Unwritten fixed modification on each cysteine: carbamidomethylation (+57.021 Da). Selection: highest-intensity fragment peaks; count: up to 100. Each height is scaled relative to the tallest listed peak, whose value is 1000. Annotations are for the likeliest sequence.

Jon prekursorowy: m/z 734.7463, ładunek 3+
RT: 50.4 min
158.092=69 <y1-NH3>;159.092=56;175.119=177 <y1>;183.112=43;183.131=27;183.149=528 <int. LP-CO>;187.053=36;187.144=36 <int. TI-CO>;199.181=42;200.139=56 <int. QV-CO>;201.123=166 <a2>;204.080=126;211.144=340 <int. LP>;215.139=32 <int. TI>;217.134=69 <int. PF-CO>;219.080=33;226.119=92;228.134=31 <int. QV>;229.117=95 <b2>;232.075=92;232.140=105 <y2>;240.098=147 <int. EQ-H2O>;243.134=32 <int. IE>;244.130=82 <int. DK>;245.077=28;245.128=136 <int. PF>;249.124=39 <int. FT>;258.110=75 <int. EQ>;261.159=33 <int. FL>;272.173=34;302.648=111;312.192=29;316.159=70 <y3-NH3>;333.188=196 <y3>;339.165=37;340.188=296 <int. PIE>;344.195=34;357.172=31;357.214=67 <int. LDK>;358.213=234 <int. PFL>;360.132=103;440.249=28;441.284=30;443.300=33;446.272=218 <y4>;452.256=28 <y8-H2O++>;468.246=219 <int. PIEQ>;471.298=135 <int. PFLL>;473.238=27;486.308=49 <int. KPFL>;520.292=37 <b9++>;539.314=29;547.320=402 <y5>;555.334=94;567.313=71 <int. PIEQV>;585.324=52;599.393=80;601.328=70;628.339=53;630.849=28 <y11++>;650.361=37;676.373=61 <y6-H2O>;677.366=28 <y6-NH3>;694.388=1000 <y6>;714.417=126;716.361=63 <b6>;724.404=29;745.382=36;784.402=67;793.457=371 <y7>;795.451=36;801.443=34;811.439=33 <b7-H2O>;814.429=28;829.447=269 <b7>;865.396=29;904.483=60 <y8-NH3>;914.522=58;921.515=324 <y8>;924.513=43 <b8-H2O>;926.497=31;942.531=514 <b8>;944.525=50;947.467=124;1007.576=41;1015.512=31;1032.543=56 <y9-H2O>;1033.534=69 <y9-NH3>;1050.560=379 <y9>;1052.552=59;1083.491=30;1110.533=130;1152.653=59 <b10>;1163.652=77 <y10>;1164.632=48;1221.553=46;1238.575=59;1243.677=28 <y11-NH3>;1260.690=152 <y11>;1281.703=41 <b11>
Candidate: DLDKPFLLPIEQVFTITGR, 99%
Mods: none
Chemical formula: C103H164N24O29
Theoretical neutral mass: 2201.2096 Da
Cleavages seen: 14 of 18
Protein: Elongation factor Tu (EmuJ_000102600, A0A087VY79)
Protein positions: 244-262
Taxon: Echinococcus multilocularis
Observed mass: 2201.217 Da
Order not shown by the fragments: D1-L2, D3-F6

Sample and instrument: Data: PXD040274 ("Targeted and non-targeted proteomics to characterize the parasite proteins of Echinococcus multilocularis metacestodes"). Sample origin: Echinococcus multilocularis. The sample: material: metacestode vesicle tissue; method: nanoLC C18, Q Exactive, data-dependent label-free. Digestion: trypsin. How were the ions fragmented? By HCD.